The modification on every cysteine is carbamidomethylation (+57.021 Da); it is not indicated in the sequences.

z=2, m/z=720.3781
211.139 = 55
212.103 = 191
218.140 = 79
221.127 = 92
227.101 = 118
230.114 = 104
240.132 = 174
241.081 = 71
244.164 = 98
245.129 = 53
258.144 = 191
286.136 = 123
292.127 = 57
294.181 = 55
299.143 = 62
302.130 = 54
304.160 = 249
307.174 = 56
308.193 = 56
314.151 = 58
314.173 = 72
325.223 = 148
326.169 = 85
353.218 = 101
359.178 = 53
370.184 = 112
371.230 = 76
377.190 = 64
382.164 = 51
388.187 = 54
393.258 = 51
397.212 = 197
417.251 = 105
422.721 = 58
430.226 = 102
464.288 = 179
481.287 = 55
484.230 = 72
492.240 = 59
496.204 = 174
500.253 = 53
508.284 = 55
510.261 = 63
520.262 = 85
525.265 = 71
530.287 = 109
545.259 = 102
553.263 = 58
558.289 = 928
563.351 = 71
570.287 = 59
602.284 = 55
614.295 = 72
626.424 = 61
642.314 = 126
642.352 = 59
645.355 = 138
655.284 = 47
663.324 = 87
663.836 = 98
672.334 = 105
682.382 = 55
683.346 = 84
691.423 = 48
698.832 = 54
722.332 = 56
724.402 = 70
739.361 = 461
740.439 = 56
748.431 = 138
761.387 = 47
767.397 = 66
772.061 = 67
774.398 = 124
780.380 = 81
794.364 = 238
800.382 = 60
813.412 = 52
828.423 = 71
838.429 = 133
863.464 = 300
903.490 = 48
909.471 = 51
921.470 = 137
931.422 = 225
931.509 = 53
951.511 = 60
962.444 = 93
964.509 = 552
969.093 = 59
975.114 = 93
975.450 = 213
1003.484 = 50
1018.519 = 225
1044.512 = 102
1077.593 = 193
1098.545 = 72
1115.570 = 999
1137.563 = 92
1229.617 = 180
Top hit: IPNPPFEIDLER 99%
Modifications: none
Formula: C66H102N16O20
Theoretical neutral mass: 1438.7456 Da
Explained intensity: 27%
Cleavages seen: 8 of 11
Residues the ladder does not order: I8-L10, E11-R12
Peak assignments:
m/z 1115.570: y(9)
m/z 558.289: y(9)++
m/z 304.160: y(2)
m/z 1018.519: y(8)
m/z 1229.617: y(10)
m/z 645.355: y(5)
m/z 921.470: y(7)
m/z 774.398: y(6)
m/z 663.836: y(11)++
m/z 1098.545: y(9)-NH3
m/z 307.174: b(3)-H2O
m/z 602.284: internal-PFEID

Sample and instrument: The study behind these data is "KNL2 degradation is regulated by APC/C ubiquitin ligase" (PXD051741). Taxon: Arabidopsis thaliana. Conditions of this sample: extract: IgG bead affinity purification, in-gel tryptic digest. Digest: trypsin. MS used: maXis.